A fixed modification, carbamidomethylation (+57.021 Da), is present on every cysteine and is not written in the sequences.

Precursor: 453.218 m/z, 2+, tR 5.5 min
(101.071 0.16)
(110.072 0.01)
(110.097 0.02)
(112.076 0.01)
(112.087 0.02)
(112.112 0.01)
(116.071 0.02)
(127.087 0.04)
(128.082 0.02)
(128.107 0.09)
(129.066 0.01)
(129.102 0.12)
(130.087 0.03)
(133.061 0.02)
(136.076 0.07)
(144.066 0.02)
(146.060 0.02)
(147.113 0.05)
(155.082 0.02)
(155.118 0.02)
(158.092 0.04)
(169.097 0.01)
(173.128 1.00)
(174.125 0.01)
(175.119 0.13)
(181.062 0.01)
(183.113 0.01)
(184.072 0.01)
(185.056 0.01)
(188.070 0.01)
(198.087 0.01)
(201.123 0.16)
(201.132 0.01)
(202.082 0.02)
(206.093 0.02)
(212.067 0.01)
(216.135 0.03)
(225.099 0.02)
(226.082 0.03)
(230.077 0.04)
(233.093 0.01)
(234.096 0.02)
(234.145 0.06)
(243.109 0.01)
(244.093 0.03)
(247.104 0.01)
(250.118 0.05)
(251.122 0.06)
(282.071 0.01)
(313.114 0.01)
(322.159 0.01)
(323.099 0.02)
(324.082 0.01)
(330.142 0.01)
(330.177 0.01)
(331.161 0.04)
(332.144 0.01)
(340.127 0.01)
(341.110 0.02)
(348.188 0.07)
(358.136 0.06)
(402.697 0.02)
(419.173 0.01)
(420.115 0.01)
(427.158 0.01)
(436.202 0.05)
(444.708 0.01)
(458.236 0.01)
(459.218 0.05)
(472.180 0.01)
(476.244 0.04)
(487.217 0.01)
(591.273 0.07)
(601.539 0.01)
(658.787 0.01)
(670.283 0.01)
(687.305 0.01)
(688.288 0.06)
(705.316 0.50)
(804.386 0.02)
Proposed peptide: TVNDQNSK
Assignment confidence: very strong
Formula: C35H60N12O16 | Theoretical neutral mass: 904.4250 Da | Bond coverage: 7 of 7 | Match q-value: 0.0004 | Taxon: Brugia malayi | Order taken from the database: none
Peaks accounted for: 101.071: immonium Q | 129.102: y1-H2O+ | 130.087: y1-NH3+ | 147.113: y1+ | 173.128: a2+ | 183.113: b2-H2O+ | 184.072: internal NS-H2O | 201.123: b2+ | 202.082: internal NS | 216.135: y2-H2O+ | 230.077: internal ND | 234.145: y2+ | 243.109: internal QN | 244.093: internal DQ | 330.142: internal QNS | 330.177: y3-H2O+ | 331.161: y3-NH3+ | 348.188: y3+ | 358.136: internal NDQ | 402.697: y7++ | 444.708: prec-NH3++ | 458.236: y4-H2O+ | 459.218: y4-NH3+ | 472.180: internal NDQN | 476.244: y4+ | 591.273: y5+ | 687.305: y6-H2O+ | 688.288: y6-NH3+ | 705.316: y6+ | 804.386: y7+

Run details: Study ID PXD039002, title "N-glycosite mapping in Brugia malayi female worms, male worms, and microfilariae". The biological source of the sample is Brugia malayi. Sample details: material: whole worms; time: adult male; treatment: PNGase F deglycosylation in 18O water; extract: total tryptic peptides (no enrichment). Proteolysis: trypsin. These spectra were measured on Q Exactive.